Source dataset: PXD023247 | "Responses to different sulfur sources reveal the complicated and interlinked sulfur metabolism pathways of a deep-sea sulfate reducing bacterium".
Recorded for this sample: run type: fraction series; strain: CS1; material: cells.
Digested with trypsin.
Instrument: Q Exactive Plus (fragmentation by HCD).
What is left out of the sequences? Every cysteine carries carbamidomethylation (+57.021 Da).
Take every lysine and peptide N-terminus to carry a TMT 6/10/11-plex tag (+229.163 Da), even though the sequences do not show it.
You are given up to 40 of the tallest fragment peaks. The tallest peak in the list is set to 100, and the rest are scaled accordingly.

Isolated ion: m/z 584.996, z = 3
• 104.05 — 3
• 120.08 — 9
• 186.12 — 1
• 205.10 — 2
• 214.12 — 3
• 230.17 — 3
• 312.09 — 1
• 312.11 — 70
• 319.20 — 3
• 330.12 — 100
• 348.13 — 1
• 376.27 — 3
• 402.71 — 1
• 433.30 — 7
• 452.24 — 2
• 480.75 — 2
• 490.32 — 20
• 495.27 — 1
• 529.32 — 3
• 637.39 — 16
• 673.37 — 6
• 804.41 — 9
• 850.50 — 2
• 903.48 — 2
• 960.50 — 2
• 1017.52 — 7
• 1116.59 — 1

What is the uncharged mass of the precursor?
Result 1751.966 Da; calc: (m/z − 1.00728) × 3.

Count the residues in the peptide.
The peptide has 14 residues.

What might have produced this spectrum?
DAISGMVGGVFGGK, probability 99%

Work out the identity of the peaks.
104.05 = imm. M, 120.08 = imm. F, 214.12 = internal-VGG, 230.17 = whole tag, 319.20 = y4^2, 376.27 = y1, 433.30 = y2, 490.32 = y3, 529.32 = b3, 637.39 = y4, 673.37 = b5, 804.41 = b6, 850.50 = y7, 903.48 = b7, 960.50 = b8, 1017.52 = b9, 1116.59 = b10

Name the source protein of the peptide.
Uncharacterized protein (E8L03_08695, A0ABX6NEG8), residues 333 to 346 (other genes whose proteins hold it: 1).

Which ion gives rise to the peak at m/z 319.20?
Ion y4^2 is the peak at m/z 319.20: the last 4 residues (FGGK), charge 2+.